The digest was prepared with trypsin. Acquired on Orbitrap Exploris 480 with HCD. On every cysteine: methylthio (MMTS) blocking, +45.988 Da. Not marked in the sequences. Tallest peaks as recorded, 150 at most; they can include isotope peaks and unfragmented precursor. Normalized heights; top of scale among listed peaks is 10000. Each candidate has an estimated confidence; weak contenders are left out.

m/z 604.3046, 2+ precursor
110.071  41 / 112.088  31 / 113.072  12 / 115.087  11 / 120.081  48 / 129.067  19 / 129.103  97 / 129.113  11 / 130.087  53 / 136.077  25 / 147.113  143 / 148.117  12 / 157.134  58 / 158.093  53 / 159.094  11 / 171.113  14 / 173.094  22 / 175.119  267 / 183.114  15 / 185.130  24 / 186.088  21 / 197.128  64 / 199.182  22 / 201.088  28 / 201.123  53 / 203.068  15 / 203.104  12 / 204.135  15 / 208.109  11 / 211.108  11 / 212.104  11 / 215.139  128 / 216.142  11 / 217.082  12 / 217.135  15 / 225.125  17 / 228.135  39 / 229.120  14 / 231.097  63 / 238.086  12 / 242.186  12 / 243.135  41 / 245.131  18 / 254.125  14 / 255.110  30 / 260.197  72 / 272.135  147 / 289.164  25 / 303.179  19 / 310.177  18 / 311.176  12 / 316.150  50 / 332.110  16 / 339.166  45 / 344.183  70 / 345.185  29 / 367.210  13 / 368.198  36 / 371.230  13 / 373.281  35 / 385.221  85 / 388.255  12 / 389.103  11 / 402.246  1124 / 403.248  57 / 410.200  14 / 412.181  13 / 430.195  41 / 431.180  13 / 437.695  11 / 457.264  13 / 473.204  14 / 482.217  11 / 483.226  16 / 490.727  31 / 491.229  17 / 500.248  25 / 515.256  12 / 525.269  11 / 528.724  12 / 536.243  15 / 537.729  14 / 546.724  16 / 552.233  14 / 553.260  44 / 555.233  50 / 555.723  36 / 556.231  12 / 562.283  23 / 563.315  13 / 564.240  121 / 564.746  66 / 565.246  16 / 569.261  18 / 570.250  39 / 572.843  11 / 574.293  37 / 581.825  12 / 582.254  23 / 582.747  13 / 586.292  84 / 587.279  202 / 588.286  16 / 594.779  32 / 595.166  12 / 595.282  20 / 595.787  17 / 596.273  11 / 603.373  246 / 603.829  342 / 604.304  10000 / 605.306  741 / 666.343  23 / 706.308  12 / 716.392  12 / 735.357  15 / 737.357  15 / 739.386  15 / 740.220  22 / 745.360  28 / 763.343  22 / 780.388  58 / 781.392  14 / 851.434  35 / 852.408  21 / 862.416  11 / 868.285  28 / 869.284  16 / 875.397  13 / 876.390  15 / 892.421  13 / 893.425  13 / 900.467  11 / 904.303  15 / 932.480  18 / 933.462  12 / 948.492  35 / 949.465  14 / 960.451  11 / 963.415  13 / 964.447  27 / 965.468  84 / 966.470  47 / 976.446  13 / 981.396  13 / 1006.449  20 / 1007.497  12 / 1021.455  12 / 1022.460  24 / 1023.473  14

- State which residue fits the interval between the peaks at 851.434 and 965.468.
  Between the peaks lies a gap of 114.034, matching asparagine (N), for which the residue mass is 114.043.

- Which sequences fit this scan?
  * EINANINEYK - 99%

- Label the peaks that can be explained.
  147.113 (y1), 310.177 (y2), 553.260 (y4), 666.343 (y5), 780.388 (y6), 851.434 (y7), 965.468 (y8), 243.135 (b2), 129.103 (y1-H2O), 130.087 (y1-NH3), 536.243 (y4-NH3), 225.125 (b2-H2O), 339.166 (b3-H2O), 410.200 (b4-H2O), 215.139 (a2), 604.304 (prec++), 136.077 (imm. Y), 148.117 (y1 isotope), 216.142 (a2 isotope), 781.392 (y6 isotope), 966.470 (y8 isotope)

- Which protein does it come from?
  Dynamin-binding protein (Dnmbp, M0R4F8), residues 959 to 968 (shared; other genes: 1).

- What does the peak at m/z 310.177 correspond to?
  m/z 310.177 is labelled y2, which refers to the last 2 residues (YK), charge 1+.